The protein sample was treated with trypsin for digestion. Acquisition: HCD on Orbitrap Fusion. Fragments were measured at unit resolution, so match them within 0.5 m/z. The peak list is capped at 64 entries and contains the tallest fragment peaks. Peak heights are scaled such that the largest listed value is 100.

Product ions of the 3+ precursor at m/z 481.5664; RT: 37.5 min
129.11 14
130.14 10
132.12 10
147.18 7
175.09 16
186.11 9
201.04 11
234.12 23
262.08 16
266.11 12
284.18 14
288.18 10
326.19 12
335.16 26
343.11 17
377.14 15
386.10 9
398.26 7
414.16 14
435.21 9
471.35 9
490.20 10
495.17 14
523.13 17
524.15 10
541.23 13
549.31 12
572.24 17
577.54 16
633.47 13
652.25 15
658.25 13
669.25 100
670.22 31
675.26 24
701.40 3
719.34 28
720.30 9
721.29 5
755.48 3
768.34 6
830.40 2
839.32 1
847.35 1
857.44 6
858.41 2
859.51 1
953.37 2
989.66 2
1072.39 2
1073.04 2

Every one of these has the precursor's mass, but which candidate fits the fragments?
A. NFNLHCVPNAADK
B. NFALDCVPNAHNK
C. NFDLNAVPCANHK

Answer C: NFDLNAVPCANHK. The b and y ions that match come to 2 for A, 3 for B and 13 for C.

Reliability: 99%
Labelled peaks: 129.11 y1-H2O; 147.18 y1; 234.12 a2; 262.08 b2; 266.11 y2-H2O; 284.18 y2; 335.16 y6++; 377.14 b3; 398.26 y3; 490.20 b4; 523.13 b10++; 572.24 y5; 652.25 y6-NH3; 658.25 b6-NH3; 669.25 y6; 670.22 y6 isotope; 675.26 b6; 768.34 y7; 839.32 y8; 953.37 y9